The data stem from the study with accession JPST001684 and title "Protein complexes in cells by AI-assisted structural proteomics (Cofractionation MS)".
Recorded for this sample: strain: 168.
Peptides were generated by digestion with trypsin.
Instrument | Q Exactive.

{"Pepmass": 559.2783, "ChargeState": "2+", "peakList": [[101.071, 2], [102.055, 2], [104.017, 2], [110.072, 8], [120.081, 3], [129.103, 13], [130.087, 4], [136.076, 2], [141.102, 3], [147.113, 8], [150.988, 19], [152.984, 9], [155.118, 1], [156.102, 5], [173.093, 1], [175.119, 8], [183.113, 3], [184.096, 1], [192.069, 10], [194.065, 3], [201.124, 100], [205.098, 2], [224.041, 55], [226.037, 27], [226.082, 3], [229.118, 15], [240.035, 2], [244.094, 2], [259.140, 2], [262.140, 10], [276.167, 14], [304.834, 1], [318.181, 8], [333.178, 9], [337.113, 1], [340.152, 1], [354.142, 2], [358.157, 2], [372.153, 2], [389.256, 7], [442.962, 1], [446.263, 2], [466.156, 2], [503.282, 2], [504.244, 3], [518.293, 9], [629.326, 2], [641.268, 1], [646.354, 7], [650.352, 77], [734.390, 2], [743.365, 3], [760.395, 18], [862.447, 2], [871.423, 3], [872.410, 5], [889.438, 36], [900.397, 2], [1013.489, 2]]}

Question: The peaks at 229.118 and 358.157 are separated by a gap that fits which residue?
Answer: It works out to 129.039, which fits glutamate (E) (residue mass 129.043).

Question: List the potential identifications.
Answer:
* DIENQEITR, probability 99%

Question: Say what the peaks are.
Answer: [(175.119, "y1"), (276.167, "y2"), (518.293, "y4"), (646.354, "y5"), (760.395, "y6"), (889.438, "y7"), (229.118, "b2"), (358.157, "b3"), (259.140, "y2-17"), (629.326, "y5-17"), (743.365, "y6-17"), (871.423, "y7-18"), (872.410, "y7-17"), (340.152, "b3-18"), (201.124, "a2"), (226.082, "internal-EN-18"), (244.094, "internal-EN"), (354.142, "internal-ENQ-18"), (372.153, "internal-ENQ"), (101.071, "Q immonium"), (102.055, "E immonium")]

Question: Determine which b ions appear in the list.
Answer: b2 and b3.

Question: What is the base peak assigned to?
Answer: m/z 201.124 is assigned as a2, that is, the first 2 residues (DI), charge 1+, minus CO.

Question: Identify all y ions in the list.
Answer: y1, y2, y4, y5, y6 and y7.

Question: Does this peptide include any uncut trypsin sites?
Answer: There are none.